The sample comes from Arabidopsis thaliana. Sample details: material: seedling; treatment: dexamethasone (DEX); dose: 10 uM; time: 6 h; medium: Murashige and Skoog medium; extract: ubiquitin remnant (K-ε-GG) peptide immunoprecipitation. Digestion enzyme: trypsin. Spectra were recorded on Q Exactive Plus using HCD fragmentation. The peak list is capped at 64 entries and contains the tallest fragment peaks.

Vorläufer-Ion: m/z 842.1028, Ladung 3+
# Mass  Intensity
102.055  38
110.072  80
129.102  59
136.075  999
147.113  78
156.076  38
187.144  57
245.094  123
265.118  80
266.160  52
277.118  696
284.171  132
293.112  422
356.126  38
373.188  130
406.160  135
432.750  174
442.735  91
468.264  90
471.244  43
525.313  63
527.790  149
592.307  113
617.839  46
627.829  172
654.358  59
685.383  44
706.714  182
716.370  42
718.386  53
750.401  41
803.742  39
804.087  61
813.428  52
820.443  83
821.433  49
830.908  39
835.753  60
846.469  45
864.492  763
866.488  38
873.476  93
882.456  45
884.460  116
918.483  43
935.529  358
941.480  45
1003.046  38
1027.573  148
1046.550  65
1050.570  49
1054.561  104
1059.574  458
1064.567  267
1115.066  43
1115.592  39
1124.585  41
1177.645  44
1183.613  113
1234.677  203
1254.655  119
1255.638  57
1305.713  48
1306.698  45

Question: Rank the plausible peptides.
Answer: (+42.01)-MAYEPMKPTKAGLEAPLEQIHK, probability 0.99

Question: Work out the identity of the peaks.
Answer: y1 = 147.113 | y2 = 284.171 | y4 = 525.313 | y5 = 654.358 | y7 = 864.492 | y7(2+) = 432.750 | y8 = 935.529 | y8(2+) = 468.264 | y9 = 1064.567 | y10 = 1177.645 | y11 = 1234.677 | y11(2+) = 617.839 | y12 = 1305.713 | b2 = 245.094 | b15(2+) = 830.908 | y1-18 = 129.102 | y2-18 = 266.160 | y9-18 = 1046.550 | y19-17(2+) = 1050.570 | internal-YE-28 = 265.118 | internal-YE = 293.112 | internal-PLEQIH = 718.386 | Imm-E = 102.055 | Imm-H = 110.072 | Imm-Y = 136.075

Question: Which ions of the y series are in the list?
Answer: y1, y2, y4, y5, y7, y8, y9, y10, y11 and y12.

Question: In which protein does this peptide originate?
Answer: Small ribosomal subunit protein uS10y (RPS20B, Q9STY6), residues 1 to 22.

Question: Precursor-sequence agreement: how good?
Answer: 0.0 ppm, based on a calculated m/z of 842.1028.

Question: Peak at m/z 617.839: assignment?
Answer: What appears at m/z 617.839 is y11(2+), namely the last 11 residues (GLEAPLEQIHK), charge 2+.